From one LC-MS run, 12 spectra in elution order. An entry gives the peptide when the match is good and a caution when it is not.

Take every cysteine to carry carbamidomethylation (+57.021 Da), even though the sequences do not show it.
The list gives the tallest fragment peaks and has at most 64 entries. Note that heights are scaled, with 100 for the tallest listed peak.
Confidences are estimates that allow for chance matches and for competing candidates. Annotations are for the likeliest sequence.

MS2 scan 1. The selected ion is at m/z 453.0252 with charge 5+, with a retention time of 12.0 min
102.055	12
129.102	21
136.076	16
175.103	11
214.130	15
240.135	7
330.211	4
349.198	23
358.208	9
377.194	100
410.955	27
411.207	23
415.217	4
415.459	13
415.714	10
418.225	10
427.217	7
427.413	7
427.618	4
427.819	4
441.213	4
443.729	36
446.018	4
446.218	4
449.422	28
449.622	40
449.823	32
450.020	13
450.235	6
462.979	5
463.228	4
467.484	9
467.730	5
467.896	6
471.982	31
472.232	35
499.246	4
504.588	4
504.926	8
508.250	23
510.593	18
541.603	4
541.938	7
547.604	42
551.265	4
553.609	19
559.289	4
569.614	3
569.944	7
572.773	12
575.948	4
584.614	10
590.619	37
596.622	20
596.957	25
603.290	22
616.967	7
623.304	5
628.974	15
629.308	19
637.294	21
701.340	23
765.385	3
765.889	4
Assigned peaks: 415.217: y7²⁺, 443.729: y8²⁺ +G, 508.250: y9²⁺ +E, 572.773: y10²⁺ +E, 637.294: y11²⁺ +E, 701.340: y12²⁺ +K, 467.896: y12³⁺, 765.385: y13²⁺ +K, 510.593: y13³⁺, 553.609: y14³⁺ +E, 596.622: y15³⁺ +E, 628.974: y16³⁺ +P, 214.130: b2 +RG, 377.194: b3 +Y, 603.290: b5 +PE, 559.289: b9²⁺, 499.246: y9-H2O²⁺, 349.198: a3, 449.422: precursor-H2O⁵⁺, 449.622: precursor-NH3⁵⁺, 102.055: immonium E, 136.076: immonium Y, 449.823: precursor-NH3⁵⁺ M+1, 450.020: precursor-NH3⁵⁺ M+2, 596.957: y15³⁺ M+1, 629.308: y16³⁺ M+1, 765.889: y13²⁺ M+1
Peptide: RGYPEEKKEEEGSANRRPE
Reliability: 99%
Formula: C93H149N31O35
Monoisotopic mass: 2260.0832 Da
Matched intensity: 58%
Protein: Chromogranin-A (CHGA, P10645)

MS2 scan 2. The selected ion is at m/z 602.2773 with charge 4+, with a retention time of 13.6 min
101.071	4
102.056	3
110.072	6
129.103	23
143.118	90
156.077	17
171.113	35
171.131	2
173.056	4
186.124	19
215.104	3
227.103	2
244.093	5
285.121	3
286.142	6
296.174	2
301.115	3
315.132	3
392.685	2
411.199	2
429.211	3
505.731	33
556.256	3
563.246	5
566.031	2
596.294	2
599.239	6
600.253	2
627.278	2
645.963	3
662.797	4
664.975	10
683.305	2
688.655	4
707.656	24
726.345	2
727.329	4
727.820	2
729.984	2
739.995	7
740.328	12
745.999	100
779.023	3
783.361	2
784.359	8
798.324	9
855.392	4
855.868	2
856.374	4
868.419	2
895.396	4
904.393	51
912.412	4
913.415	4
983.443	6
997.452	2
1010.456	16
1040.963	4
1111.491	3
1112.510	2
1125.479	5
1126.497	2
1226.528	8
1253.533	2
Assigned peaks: 156.077: y1 +H, 285.121: y2 +E, 599.239: y5 +GEQ, 727.329: y6 +K, 784.359: y7 +G, 392.685: y7²⁺, 913.415: y8 +E, 1010.456: y9 +P, 505.731: y9²⁺, 1125.479: y10 +D, 563.246: y10²⁺, 1253.533: y11 +Q, 627.278: y11²⁺, 662.797: y12²⁺ +A, 855.868: y16²⁺, 904.393: y17²⁺ +P, 645.963: y18³⁺ +K, 664.975: y19³⁺ +G, 688.655: y20³⁺ +A, 707.656: y21³⁺ +G, 745.999: y22³⁺ +D, 779.023: y23³⁺ +V, 171.113: b2 +AV, 286.142: b3 +D, 997.452: b21²⁺, 895.396: y8-H2O, 143.118: a2, 173.056: int DG, 186.124: int GK, 215.104: int VD, 227.103: int PE, 244.093: int QD, 301.115: int DGAG, 315.132: int AQD, 101.071: immonium Q, 102.056: immonium E, 110.072: immonium H, 856.374: y16²⁺ M+1
Peptide: AVDGAGKPGAEEAQDPEGKGEQEH
Reliability: 99%
Formula: C98H152N30O41
Monoisotopic mass: 2405.0731 Da
Matched intensity: 81%
Protein: Chromogranin-A (CHGA, P10645)

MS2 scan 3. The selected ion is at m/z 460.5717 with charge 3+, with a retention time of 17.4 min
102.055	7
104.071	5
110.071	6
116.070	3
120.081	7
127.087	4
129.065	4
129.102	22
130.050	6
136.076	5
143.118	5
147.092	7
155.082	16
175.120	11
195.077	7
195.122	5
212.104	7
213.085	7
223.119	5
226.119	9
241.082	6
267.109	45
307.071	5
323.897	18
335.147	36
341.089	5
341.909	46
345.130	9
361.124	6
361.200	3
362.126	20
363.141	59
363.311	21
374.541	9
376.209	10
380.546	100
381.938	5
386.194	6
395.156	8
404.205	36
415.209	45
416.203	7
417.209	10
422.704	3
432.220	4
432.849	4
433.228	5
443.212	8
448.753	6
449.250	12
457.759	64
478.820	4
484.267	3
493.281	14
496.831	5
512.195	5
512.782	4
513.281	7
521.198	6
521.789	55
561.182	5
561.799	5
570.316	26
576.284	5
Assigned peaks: 175.120: y1 +R, 457.759: y8²⁺, 493.281: y9²⁺ +A, 521.789: y10²⁺ +G, 570.316: y11²⁺ +P, 380.546: y11³⁺, 241.082: b2 +(pyro)-QE, 395.156: b4 +PG, 449.250: y8-NH3²⁺, 513.281: y10-NH3²⁺, 561.799: y11-NH3²⁺, 213.085: a2, 226.119: int PGA, 102.055: immonium E
Peptide: (pyro)-QEPGAPAAGMRRR
Reliability: 75%
Other contenders: something unlisted (prob. 25%)

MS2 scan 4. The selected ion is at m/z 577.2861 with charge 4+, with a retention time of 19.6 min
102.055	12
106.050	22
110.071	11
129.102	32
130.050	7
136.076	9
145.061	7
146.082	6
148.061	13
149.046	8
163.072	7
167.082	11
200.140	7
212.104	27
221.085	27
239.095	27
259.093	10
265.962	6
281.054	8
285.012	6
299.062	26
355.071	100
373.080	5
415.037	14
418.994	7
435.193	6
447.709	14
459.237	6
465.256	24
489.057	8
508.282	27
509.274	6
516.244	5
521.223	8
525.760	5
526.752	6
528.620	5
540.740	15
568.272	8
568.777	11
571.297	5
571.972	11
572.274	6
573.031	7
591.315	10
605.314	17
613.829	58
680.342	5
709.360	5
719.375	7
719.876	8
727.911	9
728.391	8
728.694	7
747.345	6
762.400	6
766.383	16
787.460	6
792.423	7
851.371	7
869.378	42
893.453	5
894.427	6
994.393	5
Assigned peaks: 106.050: y1 +S, 163.072: y2 +G, 521.223: y6, 869.378: y9 +PNH, 435.193: y9²⁺, 540.740: y11²⁺ +PN, 465.256: b4, 787.460: b7 +PPK, 508.282: b9²⁺ +PM, 613.829: b11²⁺ +PN, 719.375: b13²⁺ +PN, 893.453: b16²⁺ +PNH, 145.061: y2-H2O, 851.371: y9-H2O, 605.314: b11-NH3²⁺, 573.031: precursor-NH3⁴⁺, 110.071: immonium H, 719.876: b13²⁺ M+1
Peptide: RPPNPPKPMPNPNPNHPSSSGS
Reliability: 90%
Formula: C98H152N32O31S
Monoisotopic mass: 2305.1022 Da
Matched intensity: 34%
Protein: CD99 antigen (CD99, P14209)

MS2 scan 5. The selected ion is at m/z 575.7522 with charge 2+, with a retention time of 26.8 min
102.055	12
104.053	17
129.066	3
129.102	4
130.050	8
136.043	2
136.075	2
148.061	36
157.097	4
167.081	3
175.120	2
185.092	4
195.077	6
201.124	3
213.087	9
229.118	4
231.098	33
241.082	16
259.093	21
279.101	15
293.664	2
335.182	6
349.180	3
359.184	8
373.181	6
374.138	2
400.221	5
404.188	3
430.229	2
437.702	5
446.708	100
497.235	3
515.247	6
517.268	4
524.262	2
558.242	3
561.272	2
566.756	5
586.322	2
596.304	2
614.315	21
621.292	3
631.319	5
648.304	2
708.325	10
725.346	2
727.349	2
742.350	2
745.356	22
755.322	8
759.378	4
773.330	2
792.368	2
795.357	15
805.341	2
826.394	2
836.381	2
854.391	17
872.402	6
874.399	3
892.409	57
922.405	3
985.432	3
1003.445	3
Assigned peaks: 148.061: y1 +E, 279.101: y2 +M, 621.292: y5 +KDV, 708.325: y6 +S, 795.357: y7 +S, 892.409: y8 +P, 446.708: y8²⁺, 259.093: b2 +EE, 773.330: b7, 872.402: b8 +V, 1003.445: b9 +M, 130.050: y1-H2O, 874.399: y8-H2O, 437.702: y8-H2O²⁺, 241.082: b2-H2O, 755.322: b7-H2O, 854.391: b8-H2O, 985.432: b9-H2O, 102.055: a1, 231.098: a2, 157.097: int PS-CO, 167.081: int PS-H2O, 185.092: int PS, 400.221: int PSSK, 430.229: int SKDV, 515.247: int PSSKD, 614.315: int PSSKDV, 104.053: immonium M
Peptide: EEPSSKDVME
Reliability: 98%
Formula: C46H75N11O21S
Monoisotopic mass: 1149.4860 Da
Matched intensity: 76%
Protein: Chromogranin-A (CHGA, P10645)

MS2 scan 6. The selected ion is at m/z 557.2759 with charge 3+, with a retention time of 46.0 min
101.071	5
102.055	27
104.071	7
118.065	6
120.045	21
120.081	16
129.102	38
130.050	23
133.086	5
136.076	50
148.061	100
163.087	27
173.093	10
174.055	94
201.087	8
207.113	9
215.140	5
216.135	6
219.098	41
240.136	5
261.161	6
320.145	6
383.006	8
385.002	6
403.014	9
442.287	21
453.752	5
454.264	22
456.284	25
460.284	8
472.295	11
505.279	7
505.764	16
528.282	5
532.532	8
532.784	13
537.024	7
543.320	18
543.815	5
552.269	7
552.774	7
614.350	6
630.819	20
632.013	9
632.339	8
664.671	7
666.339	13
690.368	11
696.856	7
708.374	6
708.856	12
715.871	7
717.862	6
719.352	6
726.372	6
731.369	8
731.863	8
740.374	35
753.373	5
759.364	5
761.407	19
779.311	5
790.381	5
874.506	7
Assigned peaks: 148.061: y1 +E, 219.098: y2 +A, 320.145: y3 +T, 690.368: y7, 173.093: b2 +TA, 130.050: y1-H2O, 201.087: y2-H2O, 102.055: immonium E
Peptide: TASASASTTTTVTAVTAE
Reliability: 90%
Formula: C67H116N18O31
Monoisotopic mass: 1668.8054 Da
Matched intensity: 24%
Protein: Clathrin coat assembly protein AP180 (SNAP91, O60641)

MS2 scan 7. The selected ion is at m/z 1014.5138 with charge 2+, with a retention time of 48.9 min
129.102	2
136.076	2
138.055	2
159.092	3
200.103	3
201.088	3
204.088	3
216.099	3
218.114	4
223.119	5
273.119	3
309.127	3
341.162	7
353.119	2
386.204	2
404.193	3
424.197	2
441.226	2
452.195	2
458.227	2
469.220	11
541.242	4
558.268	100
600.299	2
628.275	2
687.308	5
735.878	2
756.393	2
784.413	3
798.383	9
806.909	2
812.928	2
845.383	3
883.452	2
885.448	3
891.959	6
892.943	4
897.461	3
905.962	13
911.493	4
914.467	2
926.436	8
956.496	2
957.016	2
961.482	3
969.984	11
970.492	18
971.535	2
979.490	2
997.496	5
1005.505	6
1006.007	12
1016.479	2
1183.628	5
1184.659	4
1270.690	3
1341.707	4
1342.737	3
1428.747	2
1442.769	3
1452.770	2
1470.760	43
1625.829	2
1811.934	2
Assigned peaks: 218.114: y2 +QA, 404.193: y3 +W, 558.268: y5 +PG, 687.308: y6 +E, 845.383: y8 +SA, 1428.747: y13, 216.099: b2 +SQ, 273.119: b3 +G, 386.204: b4 +L, 600.299: b6 +VD, 756.393: b7 +R, 885.448: b8 +E, 1183.628: b11 +KGL, 1270.690: b12 +S, 1341.707: b13 +A, 1470.760: b14 +E, 735.878: b14²⁺, 784.413: b15²⁺ +P, 812.928: b16²⁺ +G, 905.962: b17²⁺ +W, 969.984: b18²⁺ +Q, 200.103: y2-H2O, 201.088: y2-NH3, 541.242: y5-NH3, 1452.770: b14-H2O, 897.461: b17-NH3²⁺, 961.482: b18-NH3²⁺, 1442.769: a14, 1005.505: precursor-H2O²⁺, 1006.007: precursor-NH3²⁺, 341.162: int PGW, 469.220: int PGWQ, 159.092: immonium W, 970.492: b18²⁺ M+1
Peptide: SQGLVDREKGLSAEPGWQA
Reliability: 99%
Formula: C87H138N26O30
Monoisotopic mass: 2027.0072 Da
Matched intensity: 76%
Protein: Chromogranin-A (CHGA, P10645)

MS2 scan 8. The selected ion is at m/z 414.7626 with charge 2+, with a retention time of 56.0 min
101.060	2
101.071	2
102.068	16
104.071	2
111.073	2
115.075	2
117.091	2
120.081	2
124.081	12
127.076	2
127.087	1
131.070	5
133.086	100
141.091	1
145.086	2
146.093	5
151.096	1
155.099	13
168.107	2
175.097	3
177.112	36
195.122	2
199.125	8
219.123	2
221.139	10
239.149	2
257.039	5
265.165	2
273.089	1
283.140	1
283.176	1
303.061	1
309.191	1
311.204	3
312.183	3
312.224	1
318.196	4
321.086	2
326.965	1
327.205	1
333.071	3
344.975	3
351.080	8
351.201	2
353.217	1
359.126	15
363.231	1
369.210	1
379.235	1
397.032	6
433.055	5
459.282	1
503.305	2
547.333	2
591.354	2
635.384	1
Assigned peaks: no ion series assigned
Peptide: none found

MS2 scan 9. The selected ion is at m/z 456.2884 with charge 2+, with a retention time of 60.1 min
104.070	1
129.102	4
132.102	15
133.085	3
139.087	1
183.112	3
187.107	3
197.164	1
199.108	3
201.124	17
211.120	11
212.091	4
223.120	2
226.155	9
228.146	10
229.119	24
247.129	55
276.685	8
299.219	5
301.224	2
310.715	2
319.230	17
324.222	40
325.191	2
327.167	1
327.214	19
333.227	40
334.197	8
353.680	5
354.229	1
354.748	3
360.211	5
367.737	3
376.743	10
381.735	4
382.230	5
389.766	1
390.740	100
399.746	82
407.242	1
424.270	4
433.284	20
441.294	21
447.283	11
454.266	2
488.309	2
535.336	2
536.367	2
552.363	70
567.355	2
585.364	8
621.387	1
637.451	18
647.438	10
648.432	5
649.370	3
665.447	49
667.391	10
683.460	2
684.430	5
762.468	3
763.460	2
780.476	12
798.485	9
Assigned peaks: 132.102: y1 +L, 247.129: y2 +D, 360.211: y3 +L, 488.309: y4 +K, 585.364: y5 +P, 684.430: y6 +V, 228.146: b2 +AR, 327.214: b3 +V, 424.270: b4 +P, 552.363: b5 +K, 276.685: b5²⁺, 665.447: b6 +L, 333.227: b6²⁺, 780.476: b7 +D, 390.740: b7²⁺, 229.119: y2-H2O, 567.355: y5-H2O, 211.120: b2-NH3, 407.242: b4-NH3, 535.336: b5-NH3, 647.438: b6-H2O, 324.222: b6-H2O²⁺, 762.468: b7-H2O, 381.735: b7-H2O²⁺, 382.230: b7-NH3²⁺, 299.219: a3, 637.451: a6, 447.283: precursor-H2O²⁺, 226.155: int PK, 454.266: int PKLD
Peptide: ARVPKLDL
Reliability: 99%
Formula: C41H74N12O11
Monoisotopic mass: 910.5600 Da
Matched intensity: 68%
Protein: Secretogranin-1 (CHGB, P05060)

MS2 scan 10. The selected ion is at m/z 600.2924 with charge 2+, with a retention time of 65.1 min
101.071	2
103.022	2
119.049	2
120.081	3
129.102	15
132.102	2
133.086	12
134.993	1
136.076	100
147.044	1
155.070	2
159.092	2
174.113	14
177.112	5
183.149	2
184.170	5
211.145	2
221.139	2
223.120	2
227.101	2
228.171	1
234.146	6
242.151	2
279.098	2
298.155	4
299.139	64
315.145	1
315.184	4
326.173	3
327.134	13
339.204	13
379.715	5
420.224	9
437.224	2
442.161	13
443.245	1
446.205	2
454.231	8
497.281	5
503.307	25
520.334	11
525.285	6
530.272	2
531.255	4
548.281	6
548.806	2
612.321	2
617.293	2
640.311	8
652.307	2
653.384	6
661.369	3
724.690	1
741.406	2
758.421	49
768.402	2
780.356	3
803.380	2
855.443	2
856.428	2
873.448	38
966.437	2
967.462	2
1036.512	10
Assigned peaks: 234.146: y2 +KS, 420.224: y3 +W, 548.281: y4 +Q, 661.369: y5 +L, 758.421: y6 +P, 379.715: y6²⁺, 873.448: y7 +D, 437.224: y7²⁺, 1036.512: y8 +Y, 327.134: b2 +YY, 442.161: b3 +D, 780.356: b6 +PLQ, 966.437: b7 +W, 530.272: y4-H2O, 531.255: y4-NH3, 855.443: y7-H2O, 856.428: y7-NH3, 299.139: a2, 183.149: int PL-CO, 211.145: int PL, 242.151: int LQ, 279.098: int YD, 315.145: int QW, 315.184: int WK, 326.173: int DPL, 339.204: int PLQ, 454.231: int DPLQ, 525.285: int PLQW, 101.071: immonium Q, 136.076: immonium Y, 159.092: immonium W
Peptide: YYDPLQWKS
Reliability: 99%
Formula: C58H78N12O16
Monoisotopic mass: 1198.5659 Da
Matched intensity: 72%
Protein: Secretogranin-1 (CHGB, P05060)

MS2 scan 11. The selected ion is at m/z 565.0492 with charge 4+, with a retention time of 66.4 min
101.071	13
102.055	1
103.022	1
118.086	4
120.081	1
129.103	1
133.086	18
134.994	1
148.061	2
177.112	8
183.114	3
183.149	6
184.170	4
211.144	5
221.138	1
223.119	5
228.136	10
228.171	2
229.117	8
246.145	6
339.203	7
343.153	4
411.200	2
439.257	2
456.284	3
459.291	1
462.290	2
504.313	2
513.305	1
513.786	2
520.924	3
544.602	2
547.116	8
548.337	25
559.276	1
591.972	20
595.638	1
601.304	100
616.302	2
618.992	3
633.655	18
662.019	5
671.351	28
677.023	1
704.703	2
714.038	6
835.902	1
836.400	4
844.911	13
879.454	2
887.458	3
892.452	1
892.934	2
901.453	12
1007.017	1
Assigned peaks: 246.145: y2 +LD-(amid), 456.284: y4 +IP, 513.305: y5 +G, 601.304: b5, 901.453: b8 +QAT, 544.602: b13³⁺, 671.351: b17³⁺, 228.136: y2-H2O, 892.452: b15-H2O²⁺, 892.934: b15-NH3²⁺, 102.055: a1, 183.149: int IP-CO, 211.144: int IP, 101.071: immonium Q
Peptide: EESVRQATKRMWELGIPLD-(amid)
Reliability: 90%
Formula: C98H161N29O30S
Monoisotopic mass: 2256.1685 Da
Matched intensity: 49%
Protein: Hydroxyproline dehydrogenase (PRODH2, Q9UF12)

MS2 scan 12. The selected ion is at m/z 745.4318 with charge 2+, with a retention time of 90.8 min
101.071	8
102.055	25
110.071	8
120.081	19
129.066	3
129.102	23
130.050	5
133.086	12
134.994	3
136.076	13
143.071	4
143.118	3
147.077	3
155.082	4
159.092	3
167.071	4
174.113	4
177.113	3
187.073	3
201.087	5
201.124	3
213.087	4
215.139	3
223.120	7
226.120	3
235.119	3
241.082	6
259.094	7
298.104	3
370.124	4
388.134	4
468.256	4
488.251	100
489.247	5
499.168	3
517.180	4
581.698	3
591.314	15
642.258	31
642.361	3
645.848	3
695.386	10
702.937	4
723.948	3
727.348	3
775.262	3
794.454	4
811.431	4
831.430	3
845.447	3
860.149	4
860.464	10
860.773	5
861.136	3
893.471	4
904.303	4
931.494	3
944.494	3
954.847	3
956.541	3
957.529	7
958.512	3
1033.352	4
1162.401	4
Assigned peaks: no ion series assigned
Peptide: unidentified

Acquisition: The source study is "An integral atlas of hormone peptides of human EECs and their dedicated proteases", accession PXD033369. Sample species: Homo sapiens. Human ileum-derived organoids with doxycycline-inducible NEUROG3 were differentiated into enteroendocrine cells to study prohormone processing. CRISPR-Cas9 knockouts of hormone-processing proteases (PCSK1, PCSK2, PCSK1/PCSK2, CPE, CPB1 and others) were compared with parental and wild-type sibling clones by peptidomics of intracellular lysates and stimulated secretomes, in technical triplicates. Conditions of this sample: genotype: wild type. The peptides under study were measured in the absence of a protease digestion step. Measurements were performed with Orbitrap Exploris 480 as the instrument.